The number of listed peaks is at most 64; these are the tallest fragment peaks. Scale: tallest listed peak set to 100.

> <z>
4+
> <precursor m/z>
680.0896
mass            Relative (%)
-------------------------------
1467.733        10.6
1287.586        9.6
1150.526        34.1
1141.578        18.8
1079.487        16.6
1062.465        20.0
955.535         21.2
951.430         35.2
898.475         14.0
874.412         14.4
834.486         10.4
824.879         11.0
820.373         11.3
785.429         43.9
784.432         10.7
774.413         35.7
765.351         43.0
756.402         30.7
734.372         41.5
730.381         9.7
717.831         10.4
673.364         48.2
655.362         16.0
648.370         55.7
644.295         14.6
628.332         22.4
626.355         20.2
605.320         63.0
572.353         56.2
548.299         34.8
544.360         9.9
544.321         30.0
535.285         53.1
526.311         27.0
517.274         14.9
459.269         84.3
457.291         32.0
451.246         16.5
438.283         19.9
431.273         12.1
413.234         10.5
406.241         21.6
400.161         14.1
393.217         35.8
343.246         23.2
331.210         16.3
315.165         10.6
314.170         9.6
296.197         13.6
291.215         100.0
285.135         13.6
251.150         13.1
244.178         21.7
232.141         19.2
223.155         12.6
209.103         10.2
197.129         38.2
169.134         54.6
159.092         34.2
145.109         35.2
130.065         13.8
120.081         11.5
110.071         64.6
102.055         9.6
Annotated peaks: 291.215 -> y1+, 451.246 -> y2+, 548.299 -> y3+, 605.320 -> y4+, 765.351 -> y5+, 951.430 -> y6+, 1079.487 -> y7+, 1150.526 -> y8+, 1287.586 -> y9+, 644.295 -> y9++, 717.831 -> y10++, 824.879 -> y12++, 874.412 -> y13++, 244.178 -> b1+, 343.246 -> b2+, 457.291 -> b3+, 544.321 -> b4+, 673.364 -> b5+, 774.413 -> b6+, 1062.465 -> y7-NH3+, 526.311 -> b4-H2O+, 756.402 -> b6-H2O+, 169.134 -> int. PV-CO, 197.129 -> int. PV, 209.103 -> int. HA, 285.135 -> int. FH, 296.197 -> int. PVV, 314.170 -> int. VVD, 400.161 -> int. DFH, 102.055 -> imm(E), 110.071 -> imm(H), 120.081 -> imm(F), 159.092 -> imm(W), 145.109 -> whole tag
First choice: [iTRAQ4plex]-VVNSETPVVVDFHAQWC[Carbamidomethyl]GPC[Carbamidomethyl]K[iTRAQ4plex]
ID confidence: 99%
Could also be: n/a
Chemical formula: C115[13C]6H185N31[15N]2O34S2 | Mass error: -1.9 ppm | Matched intensity: 58% | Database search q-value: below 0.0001

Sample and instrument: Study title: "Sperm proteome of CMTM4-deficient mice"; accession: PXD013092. Taxonomy: Mus musculus. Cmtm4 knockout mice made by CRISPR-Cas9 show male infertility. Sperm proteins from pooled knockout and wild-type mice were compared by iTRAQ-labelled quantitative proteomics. For digestion, trypsin was used. Spectra from Q Exactive.